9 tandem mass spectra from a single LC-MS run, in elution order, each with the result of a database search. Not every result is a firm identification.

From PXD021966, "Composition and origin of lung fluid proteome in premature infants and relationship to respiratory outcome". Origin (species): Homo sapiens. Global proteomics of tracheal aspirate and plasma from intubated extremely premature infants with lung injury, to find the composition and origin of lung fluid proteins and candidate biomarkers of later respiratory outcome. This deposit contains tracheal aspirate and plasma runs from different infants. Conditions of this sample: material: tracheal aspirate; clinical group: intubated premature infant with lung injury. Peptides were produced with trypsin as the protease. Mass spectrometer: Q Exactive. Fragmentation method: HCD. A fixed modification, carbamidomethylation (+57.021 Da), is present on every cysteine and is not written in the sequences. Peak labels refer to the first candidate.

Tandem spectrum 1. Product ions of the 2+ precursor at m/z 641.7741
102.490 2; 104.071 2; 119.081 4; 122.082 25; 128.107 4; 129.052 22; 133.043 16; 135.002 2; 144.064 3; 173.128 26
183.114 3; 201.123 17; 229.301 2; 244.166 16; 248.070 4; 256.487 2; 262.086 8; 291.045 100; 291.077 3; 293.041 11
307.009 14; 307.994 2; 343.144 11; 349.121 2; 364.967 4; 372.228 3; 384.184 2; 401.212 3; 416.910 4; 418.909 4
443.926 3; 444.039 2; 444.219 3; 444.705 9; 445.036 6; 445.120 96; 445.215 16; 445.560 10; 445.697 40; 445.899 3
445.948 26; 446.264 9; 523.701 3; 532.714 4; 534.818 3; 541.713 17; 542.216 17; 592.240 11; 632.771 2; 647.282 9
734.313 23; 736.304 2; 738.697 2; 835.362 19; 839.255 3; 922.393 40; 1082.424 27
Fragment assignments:
- y2+, 244.17
- y3+, 372.23
- y5+, 647.28
- y6+, 734.31
- y7+, 835.36
- y8+, 922.39
- y9+, 1082.42
- y9++, 541.71
- y10++, 592.24
- b2+, 201.12
- y9-H2O++, 532.71
- b2-H2O+, 183.11
- b3-H2O+, 343.14
- a2+, 173.13
- p-H2O++, 632.77
- Imm-C(cam), 133.04
- y9++ iso1, 542.22
Peptide: VTCSTSCDQPK
How sure: 99%
PTMs: only the fixed ones
Elemental formula: C49H83N15O21S2
Intensity explained: 36%
Backbone bonds with an ion: 8 of 10
Organism: Homo sapiens

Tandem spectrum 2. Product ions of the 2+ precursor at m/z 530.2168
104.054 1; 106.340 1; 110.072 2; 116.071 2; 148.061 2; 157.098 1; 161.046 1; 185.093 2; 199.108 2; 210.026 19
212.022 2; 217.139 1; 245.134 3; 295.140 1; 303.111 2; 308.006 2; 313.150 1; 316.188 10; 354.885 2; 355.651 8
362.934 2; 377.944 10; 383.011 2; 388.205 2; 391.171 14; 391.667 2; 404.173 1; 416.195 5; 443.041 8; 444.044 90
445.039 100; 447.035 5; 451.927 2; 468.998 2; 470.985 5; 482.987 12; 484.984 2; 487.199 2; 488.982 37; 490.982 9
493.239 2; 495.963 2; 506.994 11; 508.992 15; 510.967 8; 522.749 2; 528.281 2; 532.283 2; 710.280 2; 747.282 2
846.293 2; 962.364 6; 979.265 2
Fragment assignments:
- y1+, 148.06
- y4+, 487.20
- y6+, 747.28
- y8+, 962.36
- b2+, 185.09
- b3+, 313.15
- b6++, 355.65
- b7++, 391.17
- b3-H2O+, 295.14
- a2+, 157.10
- Imm-M, 104.05
- Imm-H, 110.07
Peptide: PSQMEHAME
How sure: 80%

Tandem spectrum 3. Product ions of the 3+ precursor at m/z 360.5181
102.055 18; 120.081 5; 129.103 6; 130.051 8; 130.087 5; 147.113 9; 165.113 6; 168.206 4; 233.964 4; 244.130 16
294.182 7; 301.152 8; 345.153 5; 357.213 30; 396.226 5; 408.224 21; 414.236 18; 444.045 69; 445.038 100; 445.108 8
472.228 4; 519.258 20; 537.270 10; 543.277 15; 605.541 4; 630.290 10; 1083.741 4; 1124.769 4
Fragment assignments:
- y1+, 147.11
- y2+, 294.18
- y3+, 408.22
- y4+, 537.27
- b2+, 244.13
- b3+, 357.21
- b4+, 414.24
- b5+, 543.28
- y1-H2O+, 129.10
- y1-NH3+, 130.09
- y4-H2O+, 519.26
- b4-H2O+, 396.23
- Imm-E, 102.06
- Imm-F, 120.08
Peptide: KDLGEENFK
How sure: 99%
PTMs: none
Elemental formula: C47H74N12O17
Intensity explained: 44%
Backbone bonds with an ion: 7 of 8
Organism: Homo sapiens

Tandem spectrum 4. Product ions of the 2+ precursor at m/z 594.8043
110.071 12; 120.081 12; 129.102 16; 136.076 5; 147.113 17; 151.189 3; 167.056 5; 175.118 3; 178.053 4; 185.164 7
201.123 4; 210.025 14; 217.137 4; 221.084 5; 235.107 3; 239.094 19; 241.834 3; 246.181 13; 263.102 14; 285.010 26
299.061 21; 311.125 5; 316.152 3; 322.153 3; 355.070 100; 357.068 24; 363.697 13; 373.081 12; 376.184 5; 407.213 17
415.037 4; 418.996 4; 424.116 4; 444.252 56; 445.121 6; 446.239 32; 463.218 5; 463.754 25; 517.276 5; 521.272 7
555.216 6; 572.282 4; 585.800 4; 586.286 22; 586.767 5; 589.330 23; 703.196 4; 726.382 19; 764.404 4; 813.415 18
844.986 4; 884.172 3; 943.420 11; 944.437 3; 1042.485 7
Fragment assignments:
- y1+, 147.11
- y2+, 246.18
- y6+, 589.33
- y7+, 726.38
- y7++, 363.70
- y8+, 813.42
- y8++, 407.21
- y9++, 463.75
- y10++, 521.27
- b2+, 263.10
- b3+, 376.18
- b4+, 463.22
- b9+, 943.42
- b10+, 1042.49
- y1-H2O+, 129.10
- a2+, 235.11
- p-H2O++, 585.80
- p-NH3++, 586.29
- Imm-H, 110.07
- Imm-F, 120.08
Peptide: FDLSHGSAQVK
How sure: 99%
PTMs: none
Elemental formula: C52H81N15O17
Intensity explained: 39%
Backbone bonds with an ion: 7 of 10

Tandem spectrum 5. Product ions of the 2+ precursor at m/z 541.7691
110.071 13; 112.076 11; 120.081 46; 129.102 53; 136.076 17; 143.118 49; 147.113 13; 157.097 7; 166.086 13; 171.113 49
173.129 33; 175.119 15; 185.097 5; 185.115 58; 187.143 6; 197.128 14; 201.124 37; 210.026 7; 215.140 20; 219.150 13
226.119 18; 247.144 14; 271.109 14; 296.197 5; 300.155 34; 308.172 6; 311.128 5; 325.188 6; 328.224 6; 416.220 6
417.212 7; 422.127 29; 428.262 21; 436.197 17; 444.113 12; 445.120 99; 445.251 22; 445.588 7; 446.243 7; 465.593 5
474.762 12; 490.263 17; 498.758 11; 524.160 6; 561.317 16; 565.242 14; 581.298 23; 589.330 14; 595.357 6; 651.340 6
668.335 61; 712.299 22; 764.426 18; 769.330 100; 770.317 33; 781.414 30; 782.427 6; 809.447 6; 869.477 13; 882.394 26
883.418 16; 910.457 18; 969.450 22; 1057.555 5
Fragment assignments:
- y1+, 175.12
- y3+, 436.20
- y4+, 565.24
- y6+, 769.33
- y8+, 969.45
- b2+, 201.12
- b3-H2O+, 296.20
- a2+, 173.13
- Imm-F, 120.08
Peptide: LSIGFETCR
How sure: 99%
PTMs: only the fixed ones
Elemental formula: C46H75N13O15S
Intensity explained: 22%
Backbone bonds with an ion: 6 of 8
Organism: Homo sapiens

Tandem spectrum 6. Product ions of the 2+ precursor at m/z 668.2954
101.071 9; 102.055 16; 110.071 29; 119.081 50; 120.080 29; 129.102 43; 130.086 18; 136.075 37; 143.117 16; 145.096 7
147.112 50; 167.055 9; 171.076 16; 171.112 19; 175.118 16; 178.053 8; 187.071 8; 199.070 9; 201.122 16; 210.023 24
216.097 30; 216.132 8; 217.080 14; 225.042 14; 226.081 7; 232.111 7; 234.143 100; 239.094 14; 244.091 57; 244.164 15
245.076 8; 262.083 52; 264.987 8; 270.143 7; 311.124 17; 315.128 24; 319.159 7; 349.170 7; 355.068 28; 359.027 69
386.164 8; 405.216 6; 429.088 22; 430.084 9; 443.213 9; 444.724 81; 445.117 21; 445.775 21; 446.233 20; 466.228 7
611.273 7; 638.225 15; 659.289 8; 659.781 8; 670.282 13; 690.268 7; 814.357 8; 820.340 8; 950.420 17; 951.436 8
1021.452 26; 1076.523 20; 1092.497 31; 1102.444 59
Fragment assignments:
- y1+, 147.11
- y2+, 234.14
- y6+, 690.27
- y8+, 950.42
- y9+, 1021.45
- y10+, 1092.50
- y11++, 611.27
- b2+, 244.09
- b3+, 315.13
- b4+, 386.16
- b10+, 1102.44
- y1-H2O+, 129.10
- y1-NH3+, 130.09
- y2-H2O+, 216.13
- b2-H2O+, 226.08
- a2+, 216.10
- p-H2O++, 659.29
- p-NH3++, 659.78
- Imm-E, 102.06
- Imm-F, 120.08
Peptide: NEAAFLSMTDSK with a sodium ion in place of a proton (+21.982 Da); the site is not settled
How sure: 90%
Organism: Homo sapiens

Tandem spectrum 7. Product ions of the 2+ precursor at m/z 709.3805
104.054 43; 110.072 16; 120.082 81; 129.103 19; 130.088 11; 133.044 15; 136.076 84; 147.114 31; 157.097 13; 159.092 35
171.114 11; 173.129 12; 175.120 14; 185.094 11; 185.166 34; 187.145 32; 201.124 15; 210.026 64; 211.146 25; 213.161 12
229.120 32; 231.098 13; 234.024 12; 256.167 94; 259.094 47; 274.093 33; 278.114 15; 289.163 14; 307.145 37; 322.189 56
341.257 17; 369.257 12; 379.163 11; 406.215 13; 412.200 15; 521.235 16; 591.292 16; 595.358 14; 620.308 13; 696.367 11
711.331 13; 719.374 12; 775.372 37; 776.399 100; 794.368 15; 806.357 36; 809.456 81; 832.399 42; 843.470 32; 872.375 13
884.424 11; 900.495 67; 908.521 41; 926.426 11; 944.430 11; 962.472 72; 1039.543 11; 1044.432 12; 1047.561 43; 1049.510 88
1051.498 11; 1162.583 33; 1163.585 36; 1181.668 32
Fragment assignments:
- y1+, 147.11
- y2+, 307.15
- y3+, 406.22
- y4+, 521.24
- y5+, 620.31
- y6+, 719.37
- y7+, 776.40
- y8+, 962.47
- y9+, 1049.51
- y10+, 1162.58
- b2+, 157.10
- b3+, 256.17
- b4+, 369.26
- y1-NH3+, 130.09
- a2+, 129.10
- a4+, 341.26
- Imm-C(cam), 133.04
- Imm-W, 159.09
- y10+ iso1, 1163.59
Peptide: VGVISWGVVDVCK
How sure: 99%
PTMs: only the fixed ones
Elemental formula: C64H104N16O18S
Intensity explained: 35%
Backbone bonds with an ion: 11 of 12
Organism: Homo sapiens

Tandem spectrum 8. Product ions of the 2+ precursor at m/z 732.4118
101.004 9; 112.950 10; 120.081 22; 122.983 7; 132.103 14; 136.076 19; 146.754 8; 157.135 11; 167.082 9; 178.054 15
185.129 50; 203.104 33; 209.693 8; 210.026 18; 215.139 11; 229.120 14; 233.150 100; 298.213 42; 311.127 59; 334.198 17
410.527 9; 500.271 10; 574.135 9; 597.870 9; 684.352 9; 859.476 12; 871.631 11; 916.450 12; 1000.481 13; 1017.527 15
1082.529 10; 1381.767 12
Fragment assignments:
- y1+, 132.10
- y2+, 233.15
- y3+, 334.20
- b2+, 185.13
- b3+, 298.21
- b9+, 859.48
- y2-H2O+, 215.14
- a2+, 157.14
- int. TT, 203.10
- Imm-F, 120.08
Peptide: IAIFGATGQTGLTTL
How sure: 99%
PTMs: none
Elemental formula: C66H110N16O21
Intensity explained: 51%
Backbone bonds with an ion: 6 of 14
Organism: Homo sapiens

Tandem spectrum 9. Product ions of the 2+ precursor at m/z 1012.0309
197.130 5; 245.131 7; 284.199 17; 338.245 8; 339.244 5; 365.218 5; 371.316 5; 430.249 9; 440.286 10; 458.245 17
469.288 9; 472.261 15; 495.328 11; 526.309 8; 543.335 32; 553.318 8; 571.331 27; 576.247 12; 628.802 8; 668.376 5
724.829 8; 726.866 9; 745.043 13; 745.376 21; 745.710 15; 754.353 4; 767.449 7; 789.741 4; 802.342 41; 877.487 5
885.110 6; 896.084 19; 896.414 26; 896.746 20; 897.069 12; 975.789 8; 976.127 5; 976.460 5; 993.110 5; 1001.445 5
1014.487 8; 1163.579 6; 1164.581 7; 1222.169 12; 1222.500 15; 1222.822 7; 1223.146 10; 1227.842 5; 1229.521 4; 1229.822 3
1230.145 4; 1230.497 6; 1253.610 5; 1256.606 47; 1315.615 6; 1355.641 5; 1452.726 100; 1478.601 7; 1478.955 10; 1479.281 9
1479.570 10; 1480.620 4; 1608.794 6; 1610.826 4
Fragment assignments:
- y5+, 576.25
- y7+, 802.34
- y11+, 1256.61
- y11++, 628.80
- y13+, 1452.73
- y13++, 726.87
- y15+, 1608.79
- b3+, 284.20
- b5+, 472.26
- b6+, 571.33
- b7+, 668.38
- b8+, 767.45
- b6-H2O+, 553.32
- a6+, 543.34
- int. VP, 197.13
- int. LM, 245.13
Peptide: GILMGVPVPFPIPEPDGCK
How sure: 90%
PTMs: only the fixed ones
Elemental formula: C93H147N21O25S2
Intensity explained: 46%
Backbone bonds with an ion: 8 of 18
Organism: Homo sapiens